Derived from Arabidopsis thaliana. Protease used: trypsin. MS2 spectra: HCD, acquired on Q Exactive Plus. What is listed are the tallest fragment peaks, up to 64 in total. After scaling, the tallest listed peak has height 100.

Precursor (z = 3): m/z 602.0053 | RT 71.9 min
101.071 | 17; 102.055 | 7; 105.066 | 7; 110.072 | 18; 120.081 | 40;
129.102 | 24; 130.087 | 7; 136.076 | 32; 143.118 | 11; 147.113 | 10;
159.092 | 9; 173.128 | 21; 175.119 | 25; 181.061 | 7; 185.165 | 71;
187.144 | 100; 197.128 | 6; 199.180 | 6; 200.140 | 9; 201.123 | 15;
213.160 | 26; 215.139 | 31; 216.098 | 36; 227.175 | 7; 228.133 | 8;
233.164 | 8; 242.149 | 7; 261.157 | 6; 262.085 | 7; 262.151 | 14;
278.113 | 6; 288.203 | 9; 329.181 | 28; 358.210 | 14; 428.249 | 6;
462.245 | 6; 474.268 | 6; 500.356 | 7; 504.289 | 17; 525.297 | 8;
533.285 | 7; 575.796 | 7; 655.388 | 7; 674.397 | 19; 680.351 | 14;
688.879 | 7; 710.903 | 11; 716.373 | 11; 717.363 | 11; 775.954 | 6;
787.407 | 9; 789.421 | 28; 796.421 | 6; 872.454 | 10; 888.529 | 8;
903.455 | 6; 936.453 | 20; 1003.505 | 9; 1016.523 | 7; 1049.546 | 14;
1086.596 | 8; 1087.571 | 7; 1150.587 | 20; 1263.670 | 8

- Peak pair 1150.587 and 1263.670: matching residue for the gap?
  Delta = 113.083; match: leucine or isoleucine (L/I) (residue mass 113.084).

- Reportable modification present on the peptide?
  Yes: oxidation on M9 and a diglycine remnant of ubiquitin on K13.

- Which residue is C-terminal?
  R = arginine.

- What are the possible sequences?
    IVSQLLTLM[Oxidation]DGLK[GG]SR - confident, 99%

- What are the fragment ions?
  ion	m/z
y1	175.119
y2	262.151
y3	504.289
y5	674.397
y6	789.421
y7	936.453
y8	1049.546
y9	1150.587
y9^2+	575.796
y10	1263.670
y11^2+	688.879
y13^2+	796.421
b2	213.160
b4	428.249
y7-CH4SO	872.454
a2	185.165
internal SQL	329.181
immonium Q	101.071

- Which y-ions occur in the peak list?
  y1, y2, y3, y5, y6, y7, y8, y9, y10, y11 and y13.

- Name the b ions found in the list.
  b2 and b4.

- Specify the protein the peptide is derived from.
  Cell division control protein 48 homolog A (CDC48A, P54609), residues 327 to 341; the same sequence is also encoded elsewhere (other genes: 7).

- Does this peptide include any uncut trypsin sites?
  Missed cleavages: none.